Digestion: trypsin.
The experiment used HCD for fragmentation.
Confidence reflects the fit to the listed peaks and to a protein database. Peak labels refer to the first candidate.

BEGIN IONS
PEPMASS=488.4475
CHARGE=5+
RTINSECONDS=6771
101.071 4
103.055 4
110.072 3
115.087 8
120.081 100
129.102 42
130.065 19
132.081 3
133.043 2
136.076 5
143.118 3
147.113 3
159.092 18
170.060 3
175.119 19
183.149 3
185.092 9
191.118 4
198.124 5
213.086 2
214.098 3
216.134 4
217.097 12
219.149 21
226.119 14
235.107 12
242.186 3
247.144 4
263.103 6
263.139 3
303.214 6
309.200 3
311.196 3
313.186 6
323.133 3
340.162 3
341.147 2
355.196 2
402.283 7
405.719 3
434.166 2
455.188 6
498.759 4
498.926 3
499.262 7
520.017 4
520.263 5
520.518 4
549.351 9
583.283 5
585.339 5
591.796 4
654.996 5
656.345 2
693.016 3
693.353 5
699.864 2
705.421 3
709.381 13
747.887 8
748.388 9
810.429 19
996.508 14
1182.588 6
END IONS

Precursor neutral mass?
2437.201 Da, found by subtracting 1.00728 from the m/z and multiplying the difference by 5.

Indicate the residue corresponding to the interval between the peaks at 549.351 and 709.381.
Spacing 160.030 -> cysteine (C) with carbamidomethylation, residue mass 160.031.

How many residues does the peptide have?
19 amino acid residues.

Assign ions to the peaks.
y_1 175.119, y_2 303.214, y_3 402.283, y_4 549.351, y_5 709.381, y_5^2 355.196, y_6 810.429, y_6^2 405.719, y_7 996.508, y_7^2 498.759, y_8 1182.588, y_8^2 591.796, y_11^2 747.887, y_11^3 498.926, y_16^3 693.016, b_2 247.144, y_8-NH3^2 583.283, a_2 219.149, int. PS 185.092, int. PQ-CO 198.124, int. DP 213.086, int. SK 216.134, int. PQ 226.119, int. FD-CO 235.107, int. FD 263.103, int. KPS 313.186, int. PQN 340.162, int. DPQ 341.147, int. DPQN 455.188, int. PSKW 499.262, imm Q 101.071, imm F 120.081, imm C(cam) 133.043, imm W 159.092, y_16^3+i 693.353, y_11^2+i 748.388

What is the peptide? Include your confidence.
VFDPQNDKPSKWWTC(+57.02)FVKR
Assignment confidence: 0.99

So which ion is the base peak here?
m/z 120.081 is imm F: the immonium ion of phenylalanine.